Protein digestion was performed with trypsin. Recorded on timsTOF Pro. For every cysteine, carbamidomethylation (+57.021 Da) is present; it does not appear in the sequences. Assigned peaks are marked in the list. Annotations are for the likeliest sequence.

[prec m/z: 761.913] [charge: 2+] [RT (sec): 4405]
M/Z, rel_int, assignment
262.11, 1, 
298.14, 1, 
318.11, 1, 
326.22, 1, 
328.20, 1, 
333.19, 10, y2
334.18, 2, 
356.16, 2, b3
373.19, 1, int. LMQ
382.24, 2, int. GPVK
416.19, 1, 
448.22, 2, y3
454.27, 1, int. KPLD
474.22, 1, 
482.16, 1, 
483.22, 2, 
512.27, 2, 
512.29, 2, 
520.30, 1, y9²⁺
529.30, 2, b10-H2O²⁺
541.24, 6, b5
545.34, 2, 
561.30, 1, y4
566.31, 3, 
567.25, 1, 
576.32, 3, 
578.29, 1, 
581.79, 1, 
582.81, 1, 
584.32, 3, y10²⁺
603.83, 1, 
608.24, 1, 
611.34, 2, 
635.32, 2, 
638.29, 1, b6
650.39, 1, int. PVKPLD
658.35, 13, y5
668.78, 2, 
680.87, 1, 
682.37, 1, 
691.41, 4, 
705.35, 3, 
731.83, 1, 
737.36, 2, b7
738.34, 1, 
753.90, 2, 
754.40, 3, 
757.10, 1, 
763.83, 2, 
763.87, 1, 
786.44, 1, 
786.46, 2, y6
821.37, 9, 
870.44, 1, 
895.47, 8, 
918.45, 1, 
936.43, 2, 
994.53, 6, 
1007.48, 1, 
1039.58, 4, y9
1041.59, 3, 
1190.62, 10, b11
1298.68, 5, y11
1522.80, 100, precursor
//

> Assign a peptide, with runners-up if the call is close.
{"[Gln->pyro-Glu]-QLMQGPVKPLDWK": "strong, 90%"}

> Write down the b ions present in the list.
b3, b5, b6, b7 and b11.

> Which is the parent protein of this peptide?
Zona pellucida sperm-binding protein 3 (LOC113068606, A0A6P6MLG6, Carassius auratus), residues 90 to 102 (shared; other genes: 6).

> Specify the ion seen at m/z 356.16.
The peak at m/z 356.16 belongs to b3, i.e. the first 3 residues (QLM), charge 1+.

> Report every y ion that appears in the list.
y2, y3, y4, y5, y6, y9, y10 and y11.